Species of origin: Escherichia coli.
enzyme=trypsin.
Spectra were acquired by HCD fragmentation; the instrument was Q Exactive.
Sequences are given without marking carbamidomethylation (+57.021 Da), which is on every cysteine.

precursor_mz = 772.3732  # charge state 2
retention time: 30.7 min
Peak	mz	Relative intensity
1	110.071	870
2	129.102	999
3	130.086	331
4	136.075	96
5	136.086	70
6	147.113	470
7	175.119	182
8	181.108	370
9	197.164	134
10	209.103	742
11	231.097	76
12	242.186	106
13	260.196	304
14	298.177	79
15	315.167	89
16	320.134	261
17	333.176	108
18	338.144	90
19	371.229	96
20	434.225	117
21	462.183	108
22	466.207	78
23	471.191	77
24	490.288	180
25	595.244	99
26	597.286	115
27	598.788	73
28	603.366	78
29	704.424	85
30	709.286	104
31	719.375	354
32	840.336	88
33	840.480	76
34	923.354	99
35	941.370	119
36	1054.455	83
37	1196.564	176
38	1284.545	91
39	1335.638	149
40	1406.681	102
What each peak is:
147.113 y1 +K
260.196 y2 +L
490.288 y4 +TE
603.366 y5 +L
704.424 y6 +T
1335.638 y11
1406.681 y12 +A
209.103 b2 +HA
338.144 b3 +E
466.207 b4 +Q
595.244 b5 +E
709.286 b6 +N
840.336 b7 +M
941.370 b8 +T
471.191 b8^2
1054.455 b9 +L
1284.545 b11 +TE
129.102 y1-18
130.086 y1-17
242.186 y2-18
371.229 y3-18
320.134 b3-18
923.354 b8-18
462.183 b8-18^2
181.108 a2
231.097 internal TE
110.071 imm. H
Possible sequences:
#1 HAEQENMTLTELK (prob. 0.99)
PTMs: none
Error: -1.9 ppm
Intensity explained: 79%
Backbone bonds with an ion: 11 of 12
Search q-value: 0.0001
Protein: N(4)-acetylcytidine amidohydrolase (yqfB, P67604)
Taxon: Escherichia coli
Precursor neutral mass: 1542.732 Da